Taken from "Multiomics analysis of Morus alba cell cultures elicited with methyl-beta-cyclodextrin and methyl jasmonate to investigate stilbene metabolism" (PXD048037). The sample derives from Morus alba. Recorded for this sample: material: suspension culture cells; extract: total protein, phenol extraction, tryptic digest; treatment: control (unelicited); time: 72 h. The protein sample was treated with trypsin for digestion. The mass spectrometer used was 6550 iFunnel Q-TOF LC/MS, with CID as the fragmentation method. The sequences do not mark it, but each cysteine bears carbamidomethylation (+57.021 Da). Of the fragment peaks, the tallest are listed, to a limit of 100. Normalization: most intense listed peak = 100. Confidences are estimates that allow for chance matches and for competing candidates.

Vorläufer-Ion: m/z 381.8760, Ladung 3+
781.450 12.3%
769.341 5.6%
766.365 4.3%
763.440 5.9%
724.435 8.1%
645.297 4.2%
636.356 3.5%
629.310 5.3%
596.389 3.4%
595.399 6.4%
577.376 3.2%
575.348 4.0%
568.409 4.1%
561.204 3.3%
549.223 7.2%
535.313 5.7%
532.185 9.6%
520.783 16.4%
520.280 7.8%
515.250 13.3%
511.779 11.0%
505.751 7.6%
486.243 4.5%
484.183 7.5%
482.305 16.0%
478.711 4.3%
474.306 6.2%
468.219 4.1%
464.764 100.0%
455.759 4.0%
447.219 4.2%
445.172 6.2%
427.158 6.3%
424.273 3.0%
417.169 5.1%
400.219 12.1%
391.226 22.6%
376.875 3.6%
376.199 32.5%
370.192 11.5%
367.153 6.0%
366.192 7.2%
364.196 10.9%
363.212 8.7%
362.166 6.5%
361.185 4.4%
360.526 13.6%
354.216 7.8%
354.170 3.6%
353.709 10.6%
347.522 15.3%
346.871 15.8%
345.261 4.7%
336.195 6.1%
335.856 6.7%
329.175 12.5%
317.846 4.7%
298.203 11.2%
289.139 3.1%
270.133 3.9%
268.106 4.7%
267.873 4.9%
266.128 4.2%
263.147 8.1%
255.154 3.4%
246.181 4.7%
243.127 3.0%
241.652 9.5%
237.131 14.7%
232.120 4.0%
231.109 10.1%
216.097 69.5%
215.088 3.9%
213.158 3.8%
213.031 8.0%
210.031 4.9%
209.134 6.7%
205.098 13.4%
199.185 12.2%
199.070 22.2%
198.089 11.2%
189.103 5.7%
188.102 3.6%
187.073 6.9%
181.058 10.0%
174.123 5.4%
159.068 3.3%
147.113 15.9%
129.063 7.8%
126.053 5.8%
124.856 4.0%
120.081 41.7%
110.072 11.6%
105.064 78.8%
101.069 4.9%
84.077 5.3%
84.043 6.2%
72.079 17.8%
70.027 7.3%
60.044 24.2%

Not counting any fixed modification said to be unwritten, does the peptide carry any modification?
No, there is none to report.

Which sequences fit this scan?
SQFGELVHVK
Chance of being right: 0.99

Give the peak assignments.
[(60.044, "a(1)"), (72.079, "Imm-V"), (84.043, "Imm-E-18"), (101.069, "Imm-Q"), (110.072, "Imm-H"), (120.081, "Imm-F"), (147.113, "y(1)"), (188.102, "a(2)"), (198.089, "b(2)-18"), (199.070, "b(2)-17"), (213.158, "internal LV"), (216.097, "b(2)"), (237.131, "internal VH"), (241.652, "y(4)^2+"), (246.181, "y(2)"), (298.203, "y(5)^2+"), (353.709, "y(6)-18^2+"), (376.199, "prec-17^3+"), (391.226, "y(7)^2+"), (447.219, "internal FGEL"), (455.759, "y(8)-18^2+"), (464.764, "y(8)^2+"), (482.305, "y(4)"), (520.280, "y(9)-17^2+"), (549.223, "b(5)"), (595.399, "y(5)"), (645.297, "b(6)-17"), (724.435, "y(6)"), (763.440, "y(7)-18"), (781.450, "y(7)")]

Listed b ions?
b2 and b5.

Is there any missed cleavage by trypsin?
The peptide contains none.

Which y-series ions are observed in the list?
y1, y2, y4, y5, y6, y7 and y8.